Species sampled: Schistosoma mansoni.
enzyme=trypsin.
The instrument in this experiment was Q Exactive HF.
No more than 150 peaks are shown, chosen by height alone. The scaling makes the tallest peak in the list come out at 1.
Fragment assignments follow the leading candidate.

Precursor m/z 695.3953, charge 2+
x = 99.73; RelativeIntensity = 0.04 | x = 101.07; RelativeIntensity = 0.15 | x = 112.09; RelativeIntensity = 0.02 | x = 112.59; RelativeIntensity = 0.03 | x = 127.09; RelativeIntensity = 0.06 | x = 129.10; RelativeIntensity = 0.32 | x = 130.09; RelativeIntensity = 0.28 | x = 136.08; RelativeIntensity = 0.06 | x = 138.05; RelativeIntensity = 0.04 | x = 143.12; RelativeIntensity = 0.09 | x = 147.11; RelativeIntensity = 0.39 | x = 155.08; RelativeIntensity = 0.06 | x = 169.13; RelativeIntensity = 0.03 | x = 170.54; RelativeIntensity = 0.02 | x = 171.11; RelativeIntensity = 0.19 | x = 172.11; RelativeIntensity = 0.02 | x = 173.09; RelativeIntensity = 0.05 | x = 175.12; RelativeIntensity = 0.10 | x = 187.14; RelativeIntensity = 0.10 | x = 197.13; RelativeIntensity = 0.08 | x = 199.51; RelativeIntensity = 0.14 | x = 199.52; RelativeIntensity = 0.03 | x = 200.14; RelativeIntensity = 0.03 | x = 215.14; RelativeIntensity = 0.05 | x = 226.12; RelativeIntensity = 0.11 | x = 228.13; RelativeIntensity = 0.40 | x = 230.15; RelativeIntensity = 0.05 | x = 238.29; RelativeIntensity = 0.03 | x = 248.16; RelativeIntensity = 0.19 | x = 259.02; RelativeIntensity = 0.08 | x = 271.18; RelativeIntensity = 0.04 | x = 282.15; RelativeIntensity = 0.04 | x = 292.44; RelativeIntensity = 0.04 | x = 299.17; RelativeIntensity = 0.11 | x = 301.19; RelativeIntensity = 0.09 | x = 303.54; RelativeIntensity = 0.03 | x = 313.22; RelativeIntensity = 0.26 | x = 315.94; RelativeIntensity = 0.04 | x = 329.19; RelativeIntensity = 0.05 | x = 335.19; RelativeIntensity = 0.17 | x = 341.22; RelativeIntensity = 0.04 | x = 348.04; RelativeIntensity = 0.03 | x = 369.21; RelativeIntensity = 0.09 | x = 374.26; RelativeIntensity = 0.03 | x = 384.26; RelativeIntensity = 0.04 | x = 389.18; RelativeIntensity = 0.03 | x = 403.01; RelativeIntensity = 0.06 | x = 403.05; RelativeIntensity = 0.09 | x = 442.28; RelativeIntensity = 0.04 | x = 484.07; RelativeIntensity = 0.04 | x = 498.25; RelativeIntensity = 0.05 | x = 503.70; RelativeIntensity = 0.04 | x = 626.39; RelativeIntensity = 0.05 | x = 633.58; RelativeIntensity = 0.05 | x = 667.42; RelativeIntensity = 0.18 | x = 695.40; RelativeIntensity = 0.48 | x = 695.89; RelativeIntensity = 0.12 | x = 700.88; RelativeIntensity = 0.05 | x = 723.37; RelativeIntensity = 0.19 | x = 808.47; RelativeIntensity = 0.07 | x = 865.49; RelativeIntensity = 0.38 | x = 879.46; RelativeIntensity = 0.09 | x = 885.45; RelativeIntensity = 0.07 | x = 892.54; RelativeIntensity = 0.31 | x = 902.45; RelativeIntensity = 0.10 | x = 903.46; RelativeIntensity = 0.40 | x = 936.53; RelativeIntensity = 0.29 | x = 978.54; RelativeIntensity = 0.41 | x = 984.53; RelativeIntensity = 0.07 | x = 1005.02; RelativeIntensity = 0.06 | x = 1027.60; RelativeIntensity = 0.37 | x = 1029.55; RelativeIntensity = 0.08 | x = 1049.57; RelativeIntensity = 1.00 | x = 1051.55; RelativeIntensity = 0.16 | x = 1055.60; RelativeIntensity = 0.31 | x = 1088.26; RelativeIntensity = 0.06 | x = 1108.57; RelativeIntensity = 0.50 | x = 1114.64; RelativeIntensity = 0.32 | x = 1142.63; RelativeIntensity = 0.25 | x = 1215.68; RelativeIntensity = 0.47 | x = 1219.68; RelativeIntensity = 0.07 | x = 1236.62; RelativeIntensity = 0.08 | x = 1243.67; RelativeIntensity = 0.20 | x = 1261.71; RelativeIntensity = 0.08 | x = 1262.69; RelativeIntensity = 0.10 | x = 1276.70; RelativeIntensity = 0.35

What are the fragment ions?
147.11 -> y(1), 248.16 -> y(2), 335.19 -> y(3), 498.25 -> y(4), 723.37 -> y(6), 879.46 -> y(7), 978.54 -> y(8), 1049.57 -> y(9), 1219.68 -> y(11), 1276.70 -> y(12), 171.11 -> b(2), 228.13 -> b(3), 341.22 -> b(4), 667.42 -> b(7), 892.54 -> b(9), 1055.60 -> b(10), 1142.63 -> b(11), 1243.67 -> b(12), 129.10 -> y(1)-H2O, 130.09 -> y(1)-NH3, 230.15 -> y(2)-H2O, 143.12 -> a(2), 200.14 -> a(3), 313.22 -> a(4), 1027.60 -> a(10), 1114.64 -> a(11), 1215.68 -> a(12), 226.12 -> int(PQ), 299.17 -> int(GGLA), 389.18 -> int(PQY), 101.07 -> immonium Q, 112.09 -> immonium R-NH3, 136.08 -> immonium Y

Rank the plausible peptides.
LGGLAVRPQYSTK (confidence 99%)

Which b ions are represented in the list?
b2, b3, b4, b7, b9, b10, b11 and b12.

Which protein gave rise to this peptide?
Fer-1-related (A0A5K4EP01), residues 187 to 199; the same sequence is also encoded elsewhere (other genes: 4).

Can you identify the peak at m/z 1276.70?
m/z 1276.70 is y(12): the last 12 residues (GGLAVRPQYSTK), charge 1+.